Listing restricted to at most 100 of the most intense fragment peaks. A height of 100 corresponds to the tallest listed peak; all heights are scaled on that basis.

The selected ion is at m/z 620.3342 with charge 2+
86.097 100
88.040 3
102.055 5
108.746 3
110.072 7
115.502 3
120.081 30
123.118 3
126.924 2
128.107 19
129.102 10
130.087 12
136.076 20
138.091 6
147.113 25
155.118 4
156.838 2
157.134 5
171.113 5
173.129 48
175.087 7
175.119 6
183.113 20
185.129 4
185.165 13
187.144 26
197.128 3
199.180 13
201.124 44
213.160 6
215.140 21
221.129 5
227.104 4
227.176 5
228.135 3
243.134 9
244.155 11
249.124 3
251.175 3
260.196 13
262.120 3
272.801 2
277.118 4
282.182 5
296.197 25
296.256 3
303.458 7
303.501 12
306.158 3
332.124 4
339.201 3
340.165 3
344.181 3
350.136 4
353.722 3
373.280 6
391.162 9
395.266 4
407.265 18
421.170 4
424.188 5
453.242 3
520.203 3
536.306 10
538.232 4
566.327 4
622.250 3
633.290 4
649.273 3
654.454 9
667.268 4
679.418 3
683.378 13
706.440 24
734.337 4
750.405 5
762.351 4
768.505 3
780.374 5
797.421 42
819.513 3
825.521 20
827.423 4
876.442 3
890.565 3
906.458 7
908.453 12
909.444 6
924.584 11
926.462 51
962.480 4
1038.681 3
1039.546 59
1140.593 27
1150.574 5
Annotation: y(1) (147.113) | y(2) (260.196) | y(3) (407.265) | y(4) (536.306) | y(5) (683.378) | y(6) (797.421) | y(7) (926.462) | y(8) (1039.546) | y(9) (1140.593) | b(2) (201.124) | y(1)-H2O (129.102) | y(1)-NH3 (130.087) | y(7)-H2O (908.453) | y(7)-NH3 (909.444) | b(2)-H2O (183.113) | b(3)-H2O (296.197) | a(2) (173.129) | internal TL-CO (187.144) | internal TL-H2O (197.128) | internal TL (215.140) | internal LE (243.134) | internal FE-CO (249.124) | internal NF (262.120) | internal FE (277.118) | internal TLE (344.181) | internal ENF (391.162) | internal FEF (424.188) | internal ENFE (520.203) | internal NFEF (538.232) | immonium L/I (86.097) | immonium E (102.055) | immonium F (120.081)
Peptide call: VTLENFEFLK
Confidence: 0.99
Modifications: none
Share of listed intensity explained: 64%
Cleavages seen: 9 of 9
Neutral mass: 1238.654 Da

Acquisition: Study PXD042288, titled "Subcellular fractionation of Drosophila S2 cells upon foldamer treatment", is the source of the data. Organism of origin: Drosophila melanogaster. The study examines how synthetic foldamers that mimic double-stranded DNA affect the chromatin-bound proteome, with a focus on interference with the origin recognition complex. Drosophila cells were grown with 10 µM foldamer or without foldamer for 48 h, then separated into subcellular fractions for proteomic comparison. The peptides result from digestion with trypsin. Data were collected with HCD fragmentation on Q Exactive HF.